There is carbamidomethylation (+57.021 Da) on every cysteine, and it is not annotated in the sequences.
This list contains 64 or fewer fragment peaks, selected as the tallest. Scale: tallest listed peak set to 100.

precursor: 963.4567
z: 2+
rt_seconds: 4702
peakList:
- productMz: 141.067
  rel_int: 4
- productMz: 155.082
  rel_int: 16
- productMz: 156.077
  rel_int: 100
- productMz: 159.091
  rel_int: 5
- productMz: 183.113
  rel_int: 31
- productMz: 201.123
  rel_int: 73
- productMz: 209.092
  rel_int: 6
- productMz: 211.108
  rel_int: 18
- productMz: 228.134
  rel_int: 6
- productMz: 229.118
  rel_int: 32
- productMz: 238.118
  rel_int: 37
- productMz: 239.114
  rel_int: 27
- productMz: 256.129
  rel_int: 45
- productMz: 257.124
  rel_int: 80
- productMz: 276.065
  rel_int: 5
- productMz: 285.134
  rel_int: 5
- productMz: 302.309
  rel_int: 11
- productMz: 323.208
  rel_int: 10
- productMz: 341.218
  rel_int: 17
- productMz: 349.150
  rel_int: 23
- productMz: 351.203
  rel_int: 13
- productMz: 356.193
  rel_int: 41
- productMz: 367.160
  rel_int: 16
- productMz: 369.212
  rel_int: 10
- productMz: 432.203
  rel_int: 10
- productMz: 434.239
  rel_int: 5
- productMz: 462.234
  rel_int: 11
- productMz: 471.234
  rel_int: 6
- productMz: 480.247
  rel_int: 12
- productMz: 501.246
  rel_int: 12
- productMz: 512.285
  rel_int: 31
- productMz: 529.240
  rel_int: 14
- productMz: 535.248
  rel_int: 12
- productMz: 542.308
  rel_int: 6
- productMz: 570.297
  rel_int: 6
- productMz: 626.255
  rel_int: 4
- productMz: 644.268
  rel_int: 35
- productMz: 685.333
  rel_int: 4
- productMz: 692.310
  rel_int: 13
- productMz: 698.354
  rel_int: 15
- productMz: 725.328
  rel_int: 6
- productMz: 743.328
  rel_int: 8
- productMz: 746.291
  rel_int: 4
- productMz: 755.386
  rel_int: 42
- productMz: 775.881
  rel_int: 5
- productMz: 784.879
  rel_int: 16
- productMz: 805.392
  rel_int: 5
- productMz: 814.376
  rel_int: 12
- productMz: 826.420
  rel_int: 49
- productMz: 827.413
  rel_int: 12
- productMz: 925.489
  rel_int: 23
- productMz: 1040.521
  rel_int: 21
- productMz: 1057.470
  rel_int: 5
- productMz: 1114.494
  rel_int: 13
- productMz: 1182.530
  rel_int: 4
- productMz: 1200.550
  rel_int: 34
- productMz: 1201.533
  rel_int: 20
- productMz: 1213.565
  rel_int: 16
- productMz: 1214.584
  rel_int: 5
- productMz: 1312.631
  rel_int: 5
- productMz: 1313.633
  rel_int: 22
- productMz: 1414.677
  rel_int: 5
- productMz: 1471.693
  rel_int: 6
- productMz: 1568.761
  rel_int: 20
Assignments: 155.082 is internal-PG, 156.077 is y1, 159.091 is imm. W, 201.123 is a2, 211.108 is b2-H2O, 228.134 is internal-VAG, 229.118 is b2, 238.118 is internal-PGT-H2O, 239.114 is y2-H2O, 256.129 is internal-PGT, 257.124 is y2, 276.065 is internal-CD, 356.193 is y3, 369.212 is internal-PGTL, 512.285 is y5, 529.240 is internal-PGTLC, 644.268 is internal-PGTLCD, 698.354 is y6, 755.386 is y7, 775.881 is y15-H2O(2+), 784.879 is y15(2+), 826.420 is y8, 925.489 is y9, 1040.521 is y10, 1182.530 is y11-H2O, 1200.550 is y11, 1313.633 is y12, 1414.677 is y13, 1471.693 is y14, 1568.761 is y15
Best match: EVEPGTLCDVAGWGVVTH
Certainty: very high
Molecular formula: C84H128N22O28S
Mass error: -0.0 ppm
Intensity explained: 71%
Backbone bonds with an ion: 15 of 17
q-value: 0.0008
Protein match: Complement factor D (Cfd, P03953)
Taxon: Mus musculus
Specificity: one end was not made by the enzyme
Residues whose order the peaks leave open: E1-V2, G14-V15

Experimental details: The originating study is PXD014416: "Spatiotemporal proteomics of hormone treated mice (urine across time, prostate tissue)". This sample is of Mus musculus origin. Conditions of this sample: material: urine; treatment: untreated (before hormone pellet); time: 0 weeks. Protease for the digest: trypsin. The measurements used Q Exactive as the mass spectrometer and HCD for fragmentation.